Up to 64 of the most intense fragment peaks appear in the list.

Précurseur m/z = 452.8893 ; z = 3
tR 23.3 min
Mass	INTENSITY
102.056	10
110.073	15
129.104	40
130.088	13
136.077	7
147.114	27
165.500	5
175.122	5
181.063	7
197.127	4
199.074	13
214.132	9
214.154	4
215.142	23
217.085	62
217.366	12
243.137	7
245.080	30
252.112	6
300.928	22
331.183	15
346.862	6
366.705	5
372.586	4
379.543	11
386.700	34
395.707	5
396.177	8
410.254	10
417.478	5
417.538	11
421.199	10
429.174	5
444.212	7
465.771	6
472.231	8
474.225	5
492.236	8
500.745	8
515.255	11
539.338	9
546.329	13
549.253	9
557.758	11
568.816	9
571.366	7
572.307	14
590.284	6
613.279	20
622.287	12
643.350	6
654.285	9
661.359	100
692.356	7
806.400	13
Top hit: LENGHNSIESEK, very high
Calculated mass: 1355.6317 Da | Mass error: +10.6 ppm | Share of listed intensity explained: 31% | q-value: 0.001 | Observed mass: 1355.646 Da | Order taken from the database: S7-I8, E9-E11
Annotation: E immonium 102.056 | H immonium 110.073 | y1-H2O 129.104 | y1-NH3 130.088 | y1 147.114 | a2 215.142 | b2 243.137 | internal NSIE 444.212 | y8^2+ 472.231 | y4-H2O 474.225 | y4 492.236 | y9^2+ 500.745 | y10-NH3^2+ 549.253 | y11-H2O^2+ 613.279 | y11^2+ 622.287 | y6 692.356 | y7 806.400

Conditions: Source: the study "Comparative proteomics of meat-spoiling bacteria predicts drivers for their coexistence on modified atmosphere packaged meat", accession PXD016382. The sample: material: bacterial cells; medium: meat simulation medium; time: exponential growth phase. Digestion: trypsin. The peptide ions were fragmented by HCD; the mass spectrometer was Q Exactive HF-X.